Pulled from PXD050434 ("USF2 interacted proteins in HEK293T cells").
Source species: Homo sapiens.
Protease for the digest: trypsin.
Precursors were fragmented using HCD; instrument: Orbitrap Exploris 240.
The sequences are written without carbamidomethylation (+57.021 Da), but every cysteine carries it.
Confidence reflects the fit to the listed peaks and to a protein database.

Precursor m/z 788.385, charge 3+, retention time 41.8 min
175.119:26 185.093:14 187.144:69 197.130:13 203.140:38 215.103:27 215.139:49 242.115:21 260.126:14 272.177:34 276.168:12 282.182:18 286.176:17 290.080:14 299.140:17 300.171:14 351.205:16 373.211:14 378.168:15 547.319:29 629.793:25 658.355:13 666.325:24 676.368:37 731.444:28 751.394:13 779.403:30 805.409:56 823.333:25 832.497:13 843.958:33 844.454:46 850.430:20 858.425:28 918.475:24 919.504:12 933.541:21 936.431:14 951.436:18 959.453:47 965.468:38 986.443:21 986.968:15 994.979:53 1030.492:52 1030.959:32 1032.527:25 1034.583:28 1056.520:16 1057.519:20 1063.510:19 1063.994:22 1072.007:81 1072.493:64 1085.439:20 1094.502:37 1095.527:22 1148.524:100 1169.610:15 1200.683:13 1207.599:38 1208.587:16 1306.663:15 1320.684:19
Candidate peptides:
* VDTVNHLADELINSGHSDAATIA (confidence 0.99)
PTMs: none
Molecular formula: C99H159N29O38
Calculated monoisotopic mass: 2362.1401 Da
Protein match: Spectrin beta chain, non-erythrocytic 1 (SPTBN1, Q01082)
Order taken from the database: V1-D2, T3-H6, N13-H16, S17-D18, I22-A23
Identified fragments: 203.140 -> y2+, 215.103 -> b2+, 286.176 -> y3-H2O+, 666.325 -> b6+, 779.403 -> b7+, 850.430 -> b8+, 858.425 -> b16++, 959.453 -> b18++, 965.468 -> b9+, 986.443 -> b19-NH3++, 994.979 -> b19++, 1030.492 -> b20++, 1072.007 -> b21-H2O++, 1072.493 -> b21-NH3++, 1094.502 -> b10+, 1207.599 -> b11+, 1320.684 -> b12+